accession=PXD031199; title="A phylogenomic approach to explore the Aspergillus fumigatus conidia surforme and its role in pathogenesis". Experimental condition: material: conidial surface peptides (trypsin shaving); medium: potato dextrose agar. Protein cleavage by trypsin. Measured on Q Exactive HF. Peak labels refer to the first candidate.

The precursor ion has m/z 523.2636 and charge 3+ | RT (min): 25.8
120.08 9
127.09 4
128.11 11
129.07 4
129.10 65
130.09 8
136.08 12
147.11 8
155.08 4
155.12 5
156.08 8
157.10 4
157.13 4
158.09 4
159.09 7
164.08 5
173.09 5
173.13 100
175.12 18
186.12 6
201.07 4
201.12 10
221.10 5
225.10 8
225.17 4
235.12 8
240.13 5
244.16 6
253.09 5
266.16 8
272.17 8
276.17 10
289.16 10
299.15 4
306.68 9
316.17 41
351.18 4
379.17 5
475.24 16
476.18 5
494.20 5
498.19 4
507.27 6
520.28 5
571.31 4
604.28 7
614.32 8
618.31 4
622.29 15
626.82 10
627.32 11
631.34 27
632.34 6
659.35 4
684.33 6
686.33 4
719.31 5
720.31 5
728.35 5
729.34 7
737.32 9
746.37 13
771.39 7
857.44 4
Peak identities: y1 +R at 175.12; y3 +GG at 289.16; y5 +WR at 631.34; y5^2 at 316.17; y6 +D at 746.37; y11^2 at 626.82; y12^2 +D at 684.33; b2 +TV at 201.12; y1-NH3 at 158.09; y5-NH3 at 614.32; y6-H2O at 728.35; y6-NH3 at 729.34; y7-NH3 at 857.44; y11-NH3^2 at 618.31; a2 at 173.13; internal GP-CO at 127.09; internal GP at 155.08; internal SH at 225.10; internal HK at 266.16; internal GPSH at 379.17; immonium W at 159.09; y11^2 iso1 at 627.32
Assignment: TVDGPSHKDWRGGR
ID confidence: very likely, 90%
Modified residues: none; Intensity explained: 49%; Bond coverage: 6 of 13; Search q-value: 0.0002; Protein match: Glyceraldehyde-3-phosphate dehydrogenase (AnigIFM63604_009208, A0A9W6EET6); Residues: 186-199; Measured neutral mass: 1566.769 Da; Order taken from the database: T1-V2, G4-K8, W10-R11